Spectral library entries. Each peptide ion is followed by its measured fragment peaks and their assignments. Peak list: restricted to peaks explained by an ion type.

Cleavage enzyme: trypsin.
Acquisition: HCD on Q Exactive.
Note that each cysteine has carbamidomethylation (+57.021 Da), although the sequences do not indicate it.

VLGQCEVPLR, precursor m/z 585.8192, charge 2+
84.045 14 Imm-E-H2O
86.097 92 Imm-L/I
101.071 18 Imm-Q
102.055 6 Imm-E
133.043 16 Imm-C(cam)
171.113 6 internal-LG
175.119 36 y1
183.148 10 internal-PL-CO
185.165 100 a2
186.087 16 internal-GQ
211.144 16 internal-PL
213.159 36 b2
299.169 6 internal-LGQ
368.228 12 y3-NH3
385.255 53 y3
387.205 6 y6 2+
442.225 12 y7-H2O 2+
484.324 21 y4
613.366 16 y5
773.396 46 y6
901.459 6 y7
958.477 78 y8
1071.554 6 y9
How sure: 99%

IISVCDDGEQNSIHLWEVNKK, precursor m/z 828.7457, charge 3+
199.180 100 a2
227.175 41 b2
275.207 9 y2
296.196 27 b3-H2O
314.207 17 b3
389.250 16 y3
391.091 9 internal-CDD
488.319 12 y4
617.360 12 y5
803.441 20 y6
841.437 14 y14 2+
916.526 12 y7
956.468 6 y16 2+
956.965 8 y16 2+ isotope
1027.967 12 y17-NH3 2+
1036.479 20 y17 2+
1053.589 19 y8
1129.529 22 y19 2+
1367.746 7 y11
How sure: 99%

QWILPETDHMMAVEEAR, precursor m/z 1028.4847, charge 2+
159.091 6 Imm-W
175.119 12 y1
189.087 9 internal-TD-CO
199.107 5 internal-PE-CO
201.123 6 internal-VE-CO
217.081 8 internal-TD
227.102 7 internal-PE
229.116 4 internal-VE
246.156 16 y2
287.150 31 a2
297.134 25 b2-H2O
298.115 10 b2-NH3
315.144 52 b2
375.200 6 y3
410.218 24 b3-H2O
411.201 19 b3-NH3
428.229 47 b3
443.175 5 internal-PETD
504.242 5 y4
523.302 9 b4-H2O
603.313 4 y5
674.343 8 y6
749.320 4 y13-H2O 2+
758.331 30 y13 2+
805.386 9 y7
814.873 8 y14 2+
936.428 9 y8
1019.479 6 parent-H2O 2+
1019.977 8 parent-NH3 2+
1073.486 30 y9
1188.519 7 y10
1289.561 11 y11
1418.604 6 y12
1497.648 5 y13-H2O
1498.640 5 y13-NH3
1515.655 100 y13
1628.742 19 y14
1741.822 9 y15
How sure: 99%

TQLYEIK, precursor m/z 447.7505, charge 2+
74.061 100 a1
84.045 33 Imm-E-H2O
84.081 36 Imm-K-NH3
86.097 94 Imm-L/I
101.071 13 Imm-Q
102.055 14 Imm-E
129.102 78 y1-H2O
130.086 20 y1-NH3
136.076 71 Imm-Y
147.113 45 y1
202.118 6 a2
212.103 10 b2-H2O
213.086 5 b2-NH3
230.113 48 b2
260.197 45 y2
371.229 12 y3-H2O
389.239 9 y3
406.196 29 internal-LYE
552.302 18 y4
665.385 22 y5
776.418 6 y6-NH3
How sure: 98%